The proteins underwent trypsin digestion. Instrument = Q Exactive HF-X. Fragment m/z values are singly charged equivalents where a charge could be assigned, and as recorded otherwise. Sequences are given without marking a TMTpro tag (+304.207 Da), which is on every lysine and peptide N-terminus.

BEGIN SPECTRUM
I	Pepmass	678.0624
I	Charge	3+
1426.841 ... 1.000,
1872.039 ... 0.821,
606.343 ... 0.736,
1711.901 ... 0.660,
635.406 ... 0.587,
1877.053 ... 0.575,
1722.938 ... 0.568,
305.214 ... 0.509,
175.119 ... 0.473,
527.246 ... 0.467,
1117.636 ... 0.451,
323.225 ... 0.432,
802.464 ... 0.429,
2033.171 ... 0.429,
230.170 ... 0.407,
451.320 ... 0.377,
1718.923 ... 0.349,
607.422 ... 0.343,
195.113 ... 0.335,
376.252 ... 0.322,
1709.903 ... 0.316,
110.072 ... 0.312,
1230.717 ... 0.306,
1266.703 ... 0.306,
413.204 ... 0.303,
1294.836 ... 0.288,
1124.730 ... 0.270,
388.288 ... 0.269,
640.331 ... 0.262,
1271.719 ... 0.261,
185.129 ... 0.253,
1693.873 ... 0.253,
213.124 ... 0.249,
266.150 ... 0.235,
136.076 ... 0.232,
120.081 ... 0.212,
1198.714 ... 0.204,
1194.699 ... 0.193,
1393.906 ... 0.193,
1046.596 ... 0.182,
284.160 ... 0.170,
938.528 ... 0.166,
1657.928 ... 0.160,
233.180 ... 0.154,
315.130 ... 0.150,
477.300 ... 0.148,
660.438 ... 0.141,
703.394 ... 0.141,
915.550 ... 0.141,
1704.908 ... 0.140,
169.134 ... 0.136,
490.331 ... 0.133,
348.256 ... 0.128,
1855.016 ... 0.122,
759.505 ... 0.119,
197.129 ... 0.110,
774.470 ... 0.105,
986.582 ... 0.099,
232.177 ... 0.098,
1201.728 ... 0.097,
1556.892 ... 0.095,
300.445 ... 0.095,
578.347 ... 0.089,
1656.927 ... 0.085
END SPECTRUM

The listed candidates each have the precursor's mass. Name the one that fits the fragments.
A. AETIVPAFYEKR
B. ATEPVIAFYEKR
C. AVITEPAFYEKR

Option B, ATEPVIAFYEKR.

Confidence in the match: secure, 99%
Identified fragments:
| m/z | ion |
|---|---|
| 175.119 | y1 +R |
| 607.422 | y2 +K |
| 1046.596 | y5 +FYE |
| 1117.636 | y6 +A |
| 1230.717 | y7 +I |
| 1426.841 | y9 +PV |
| 1656.927 | y11 +TE |
| 376.252 | b1 +A |
| 477.300 | b2 +T |
| 606.343 | b3 +E |
| 703.394 | b4 +P |
| 802.464 | b5 +V |
| 915.550 | b6 +I |
| 986.582 | b7 +A |
| 348.256 | a1 |
| 578.347 | a3 |
| 774.470 | a5 |
| 120.081 | immonium F |
| 136.076 | immonium Y |
| 305.214 | whole tag |
| 1657.928 | y11 isotope |